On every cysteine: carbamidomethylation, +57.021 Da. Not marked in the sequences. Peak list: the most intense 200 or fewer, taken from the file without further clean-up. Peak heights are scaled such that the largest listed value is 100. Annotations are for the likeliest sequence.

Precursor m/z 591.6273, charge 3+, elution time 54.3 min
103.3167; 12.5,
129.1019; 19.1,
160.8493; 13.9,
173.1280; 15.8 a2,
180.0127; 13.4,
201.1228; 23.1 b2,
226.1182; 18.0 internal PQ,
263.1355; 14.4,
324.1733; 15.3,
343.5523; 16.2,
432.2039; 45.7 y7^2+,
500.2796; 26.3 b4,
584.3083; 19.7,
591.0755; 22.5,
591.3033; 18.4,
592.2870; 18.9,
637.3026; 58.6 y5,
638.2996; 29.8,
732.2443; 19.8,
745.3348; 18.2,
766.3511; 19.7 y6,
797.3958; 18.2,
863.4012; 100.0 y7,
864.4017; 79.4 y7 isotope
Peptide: LSGK(gg)PQNAPEGYQNR 90%
Chemical formula: C74H117N25O26; Bonds covered: 5 of 14; Neutral mass: 1771.860 Da

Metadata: Source organism: Homo sapiens. For digestion, trypsin was used. What were the spectra measured on? Q Exactive.